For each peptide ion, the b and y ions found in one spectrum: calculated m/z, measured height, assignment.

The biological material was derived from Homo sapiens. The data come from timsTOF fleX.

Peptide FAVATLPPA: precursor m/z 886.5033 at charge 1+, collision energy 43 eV
m/z: 284.1605; Int: 100 y3
m/z: 397.2445; Int: 38 y4
m/z: 490.2660; Int: 49 b5
m/z: 603.3501; Int: 64 b6
m/z: 700.4028; Int: 36 b7
m/z: 797.4556; Int: 23 b8

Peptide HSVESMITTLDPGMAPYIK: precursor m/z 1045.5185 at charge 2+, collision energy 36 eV
m/z: 453.2092; Int: 93 b4
m/z: 591.3501; Int: 100 y5
m/z: 784.3658; Int: 46 b7
m/z: 876.4648; Int: 22 y8
m/z: 1205.6235; Int: 81 y11

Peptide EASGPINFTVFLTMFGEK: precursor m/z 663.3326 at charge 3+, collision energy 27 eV
m/z: 333.1768; Int: 75 y3
m/z: 480.2453; Int: 52 y4
m/z: 486.7466; Int: 64 y8^2
m/z: 536.2808; Int: 100 y9^2
m/z: 611.2858; Int: 100 y5
m/z: 669.3203; Int: 66 b7
m/z: 712.3334; Int: 43 y6
m/z: 717.3603; Int: 38 y12^2
m/z: 816.3887; Int: 73 b8
m/z: 825.4175; Int: 88 y7
m/z: 917.4363; Int: 66 b9
m/z: 972.4859; Int: 67 y8
m/z: 1016.5048; Int: 22 b10
m/z: 1071.5543; Int: 29 y9
m/z: 1163.5731; Int: 83 b11

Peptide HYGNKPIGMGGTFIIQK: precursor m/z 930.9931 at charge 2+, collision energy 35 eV
m/z: 275.1714; Int: 100 y2
m/z: 600.2889; Int: 41 b5
m/z: 806.4771; Int: 79 y7
m/z: 1261.6973; Int: 55 y12
m/z: 1473.7307; Int: 44 b14

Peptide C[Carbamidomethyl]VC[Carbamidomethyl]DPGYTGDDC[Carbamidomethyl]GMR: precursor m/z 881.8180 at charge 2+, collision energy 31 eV
m/z: 260.1064; Int: 100 b2
m/z: 535.1639; Int: 10 b4
m/z: 753.2654; Int: 67 y6
m/z: 810.2869; Int: 47 y7
m/z: 911.3346; Int: 33 y8
m/z: 953.3492; Int: 41 b8
m/z: 1228.4722; Int: 26 y11

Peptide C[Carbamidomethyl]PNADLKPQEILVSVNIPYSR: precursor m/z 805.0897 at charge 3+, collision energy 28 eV
m/z: 517.7851; Int: 100 y9^2
m/z: 522.2671; Int: 62 y4
m/z: 577.2690; Int: 64 b10^2
m/z: 633.8110; Int: 50 b11^2
m/z: 635.3511; Int: 10 y5
m/z: 690.3530; Int: 45 b12^2
m/z: 739.8872; Int: 51 b13^2
m/z: 749.3940; Int: 48 y6
m/z: 799.3767; Int: 56 b7
m/z: 848.4625; Int: 59 y7
m/z: 889.9589; Int: 95 b16^2
m/z: 935.4945; Int: 36 y8
m/z: 946.5009; Int: 55 b17^2
m/z: 1024.4880; Int: 39 b9
m/z: 1034.5629; Int: 50 y9
m/z: 1389.7737; Int: 8 y12

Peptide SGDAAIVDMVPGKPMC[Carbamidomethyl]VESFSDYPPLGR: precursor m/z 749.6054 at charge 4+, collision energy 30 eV
m/z: 260.0877; Int: 18 b3
m/z: 270.1686; Int: 59 y5^2
m/z: 345.2245; Int: 11 y3
m/z: 402.1619; Int: 22 b5
m/z: 442.2773; Int: 26 y4
m/z: 515.2460; Int: 28 b6
m/z: 539.3300; Int: 100 y5
m/z: 614.3144; Int: 29 b7
m/z: 702.3933; Int: 35 y6
m/z: 729.3414; Int: 31 b8
m/z: 817.4203; Int: 42 y7
m/z: 860.3818; Int: 43 b9
m/z: 904.4523; Int: 43 y8
m/z: 959.4503; Int: 29 b10
m/z: 970.4557; Int: 22 y17^2
m/z: 972.9468; Int: 38 b19^2
m/z: 1018.9821; Int: 24 y18^2
m/z: 1046.4811; Int: 19 b20^2
m/z: 1051.5208; Int: 19 y9
m/z: 1138.5527; Int: 16 y10
m/z: 1147.5105; Int: 31 b22^2
m/z: 1191.5499; Int: 19 y21^2
m/z: 1241.0842; Int: 36 y22^2
m/z: 1366.6637; Int: 20 y12

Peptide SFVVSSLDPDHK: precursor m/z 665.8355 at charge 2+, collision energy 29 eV
m/z: 235.1077; Int: 45 b2
m/z: 334.1761; Int: 100 b3
m/z: 433.2445; Int: 53 b4
m/z: 496.2514; Int: 30 y4
m/z: 520.2766; Int: 65 b5
m/z: 611.2784; Int: 46 y5
m/z: 724.3624; Int: 39 y6
m/z: 811.3945; Int: 35 y7
m/z: 835.4196; Int: 47 b8
m/z: 898.4265; Int: 93 y8
m/z: 997.4949; Int: 52 y9
m/z: 1047.4993; Int: 27 b10
m/z: 1096.5634; Int: 36 y10
m/z: 1243.6317; Int: 40 y11

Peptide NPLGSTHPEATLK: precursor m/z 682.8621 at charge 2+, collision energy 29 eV
m/z: 658.3770; Int: 100 y6
m/z: 707.3471; Int: 43 b7
m/z: 896.4836; Int: 71 y8
m/z: 983.5156; Int: 46 y9
m/z: 1040.5371; Int: 39 y10

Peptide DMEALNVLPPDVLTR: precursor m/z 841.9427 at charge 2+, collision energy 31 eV
m/z: 389.2507; Int: 23 y3
m/z: 447.1544; Int: 31 b4
m/z: 488.3191; Int: 3 y4
m/z: 560.2385; Int: 22 b5
m/z: 674.2814; Int: 30 b6
m/z: 773.3498; Int: 27 b7
m/z: 797.4516; Int: 100 y7
m/z: 886.4339; Int: 25 b8
m/z: 910.5356; Int: 24 y8
m/z: 983.4866; Int: 6 b9
m/z: 1009.6041; Int: 24 y9

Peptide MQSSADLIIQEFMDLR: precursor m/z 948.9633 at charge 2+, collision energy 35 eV
m/z: 347.1384; Int: 51 b3
m/z: 620.2344; Int: 63 b6
m/z: 681.3389; Int: 61 y5
m/z: 733.3185; Int: 42 b7
m/z: 810.3815; Int: 58 y6
m/z: 846.4026; Int: 61 b8
m/z: 938.4400; Int: 82 y7
m/z: 1051.5240; Int: 45 y8
m/z: 1087.5452; Int: 76 b10
m/z: 1164.6082; Int: 100 y9
m/z: 1392.7191; Int: 41 y11

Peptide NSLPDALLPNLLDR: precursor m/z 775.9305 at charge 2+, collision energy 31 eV
m/z: 315.1663; Int: 89 b3
m/z: 598.2831; Int: 53 b6
m/z: 711.3672; Int: 38 b7
m/z: 727.4097; Int: 100 y6
m/z: 824.4512; Int: 63 b8
m/z: 840.4938; Int: 30 y7
m/z: 953.5778; Int: 55 y8
m/z: 1236.6947; Int: 66 y11

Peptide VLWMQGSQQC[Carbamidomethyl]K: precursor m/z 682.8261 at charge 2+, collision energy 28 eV
m/z: 435.2020; Int: 58 y3
m/z: 563.2606; Int: 33 y4
m/z: 650.2927; Int: 79 y5
m/z: 707.3141; Int: 100 y6
m/z: 835.3727; Int: 61 y7
m/z: 930.4502; Int: 79 b8
m/z: 966.4131; Int: 45 y8
m/z: 1152.4924; Int: 36 y9

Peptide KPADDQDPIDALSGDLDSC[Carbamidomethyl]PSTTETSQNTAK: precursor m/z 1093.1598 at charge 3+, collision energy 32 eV
m/z: 527.2460; Int: 54 b5
m/z: 632.8044; Int: 94 y12^2
m/z: 826.3941; Int: 67 b16^2
m/z: 878.4214; Int: 32 y8
m/z: 883.9076; Int: 85 b17^2
m/z: 927.4236; Int: 100 b18^2
m/z: 980.4683; Int: 25 b9
m/z: 1007.4390; Int: 12 b19^2
m/z: 1091.9921; Int: 62 y21^2
m/z: 1264.6016; Int: 68 y12